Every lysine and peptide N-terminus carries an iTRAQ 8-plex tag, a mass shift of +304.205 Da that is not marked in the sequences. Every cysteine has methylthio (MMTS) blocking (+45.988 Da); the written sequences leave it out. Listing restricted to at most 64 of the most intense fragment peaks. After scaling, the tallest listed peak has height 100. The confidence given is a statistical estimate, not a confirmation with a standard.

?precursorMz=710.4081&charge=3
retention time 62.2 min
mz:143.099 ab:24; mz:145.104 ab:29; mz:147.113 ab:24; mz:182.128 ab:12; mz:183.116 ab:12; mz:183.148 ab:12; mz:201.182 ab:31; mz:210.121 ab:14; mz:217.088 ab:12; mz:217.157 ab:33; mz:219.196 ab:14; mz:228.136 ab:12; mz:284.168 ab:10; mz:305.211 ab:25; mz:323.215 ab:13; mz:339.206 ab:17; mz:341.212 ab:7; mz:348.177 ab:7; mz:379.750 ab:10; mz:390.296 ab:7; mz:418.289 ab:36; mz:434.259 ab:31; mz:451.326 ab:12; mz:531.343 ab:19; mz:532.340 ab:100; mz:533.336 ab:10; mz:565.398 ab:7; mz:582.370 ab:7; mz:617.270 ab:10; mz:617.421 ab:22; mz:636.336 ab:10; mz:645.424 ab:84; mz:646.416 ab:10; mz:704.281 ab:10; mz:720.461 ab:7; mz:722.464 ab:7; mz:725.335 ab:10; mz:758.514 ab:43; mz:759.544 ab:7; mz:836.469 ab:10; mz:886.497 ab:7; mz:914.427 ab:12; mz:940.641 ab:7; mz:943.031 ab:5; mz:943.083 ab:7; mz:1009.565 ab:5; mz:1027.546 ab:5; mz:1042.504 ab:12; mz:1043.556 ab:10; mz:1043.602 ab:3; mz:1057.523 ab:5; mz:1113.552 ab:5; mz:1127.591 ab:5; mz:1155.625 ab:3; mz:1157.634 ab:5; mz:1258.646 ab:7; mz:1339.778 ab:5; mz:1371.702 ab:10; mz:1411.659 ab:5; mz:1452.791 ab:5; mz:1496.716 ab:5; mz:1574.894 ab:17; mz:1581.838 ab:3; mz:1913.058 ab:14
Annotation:
217.157 → y2
228.136 → internal-NI
305.211 → tag ion
339.206 → internal-PLQ
390.296 → a1
418.289 → b1
532.340 → b2
617.421 → a3
645.424 → b3
758.514 → b4
836.469 → b12^2
1258.646 → y11
1371.702 → y12
1574.894 → b11
1913.058 → b14
Call: INIILSETDRDPLQVV - 0.99
Modified residues: only the fixed ones | Molecular formula: C87[13C]7H161N24[15N]O30 | Cleavages seen: 8 of 15 | Protein's organism: Homo sapiens | Order not fixed by the main ion series: S6-D11, L13-Q14

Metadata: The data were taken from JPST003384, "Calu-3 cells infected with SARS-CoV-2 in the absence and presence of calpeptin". Sampled organism(s): Homo sapiens. The sample: strain: Calu-3; material: cells. Cleaved with trypsin. Measured on TripleTOF 5600.